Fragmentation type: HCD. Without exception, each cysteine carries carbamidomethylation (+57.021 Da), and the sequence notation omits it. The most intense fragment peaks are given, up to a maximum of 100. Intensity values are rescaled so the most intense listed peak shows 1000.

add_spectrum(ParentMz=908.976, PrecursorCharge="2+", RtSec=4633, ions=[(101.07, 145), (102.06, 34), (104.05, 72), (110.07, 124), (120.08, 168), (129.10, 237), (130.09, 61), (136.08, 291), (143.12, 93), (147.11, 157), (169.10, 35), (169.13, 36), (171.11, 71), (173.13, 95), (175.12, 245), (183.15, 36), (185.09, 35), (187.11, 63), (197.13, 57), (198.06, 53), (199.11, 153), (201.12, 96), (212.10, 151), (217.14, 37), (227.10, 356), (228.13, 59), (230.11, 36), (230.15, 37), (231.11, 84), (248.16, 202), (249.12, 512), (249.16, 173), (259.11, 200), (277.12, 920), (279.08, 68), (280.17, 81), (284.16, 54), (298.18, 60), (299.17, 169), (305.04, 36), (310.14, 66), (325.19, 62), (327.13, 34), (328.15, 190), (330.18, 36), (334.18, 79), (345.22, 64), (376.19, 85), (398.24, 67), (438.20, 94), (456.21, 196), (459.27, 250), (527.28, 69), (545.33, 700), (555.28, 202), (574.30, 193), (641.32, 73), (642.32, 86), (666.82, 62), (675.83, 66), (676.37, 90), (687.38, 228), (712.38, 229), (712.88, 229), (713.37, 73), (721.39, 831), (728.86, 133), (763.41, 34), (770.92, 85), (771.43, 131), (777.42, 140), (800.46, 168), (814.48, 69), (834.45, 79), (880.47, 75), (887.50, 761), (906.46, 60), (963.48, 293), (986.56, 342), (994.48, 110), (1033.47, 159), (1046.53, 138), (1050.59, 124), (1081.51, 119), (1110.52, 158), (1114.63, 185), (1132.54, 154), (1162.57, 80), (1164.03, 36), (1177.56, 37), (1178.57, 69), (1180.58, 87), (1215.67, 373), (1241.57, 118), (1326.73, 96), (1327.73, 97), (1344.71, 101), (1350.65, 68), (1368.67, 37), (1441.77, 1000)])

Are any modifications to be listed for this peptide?
Yes; deamidation on Q1.

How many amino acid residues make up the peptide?
16 amino acid residues.

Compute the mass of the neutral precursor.
1815.937 Da, the result of (m/z minus 1.00728) times 2.

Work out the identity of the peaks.
- y_1 +R, 175.12
- y_3 +GL, 345.22
- y_4 +N, 459.27
- y_5 +D, 574.30
- y_6 +L, 687.38
- y_7 +L, 800.46
- y_8 +S, 887.50
- y_9 +V, 986.56
- y_10 +Q, 1114.63
- y_11 +T, 1215.67
- y_12 +E, 1344.71
- y_13 +P, 1441.77
- y_13^2+, 721.39
- y_14^2+ +V, 770.92
- b_2 +Q[+0.9840]F, 277.12
- b_3 +V, 376.19
- y_13-H2O^2+, 712.38
- y_13-NH3^2+, 712.88
- b_2-H2O, 259.11
- b_4-NH3, 456.21
- a_1, 102.06
- a_2, 249.12
- internal-VS-H2O, 169.10
- internal-VP-CO, 169.13
- internal-SL-CO, 173.13
- internal-VS, 187.11
- internal-VP, 197.13
- internal-PE-CO, 199.11
- internal-SL, 201.12
- internal-TQ-H2O, 212.10
- internal-PE, 227.10
- internal-QV, 228.13
- internal-TQ, 230.11
- internal-PET-H2O, 310.14
- internal-PET, 328.15
- internal-PETQV, 555.28
- internal-PETQVS, 642.32
- immonium Q, 101.07
- immonium F, 120.08
- y_14^2+ 13C, 771.43

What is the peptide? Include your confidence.
  Q[+0.9840]FVPETQVSLLDNGLR (very strong, 99%)
Further peaks fit a co-eluting peptide: GLQVVEHACSVTSLMM[+15.9949]GETMPSITK/3 at m/z 908.10, with y_1 147.11, b_2 171.11, y_2 248.16, b_3 299.17, b_4 398.24, y_5 545.33, y_6 676.37, b_7 763.41, y_7 777.42, b_8 834.45, y_8 906.46, y_9 963.48, b_9 994.48, b_10 1081.51, y_10 1110.52, b_11 1180.58, y_11 1241.57, b_13 1368.67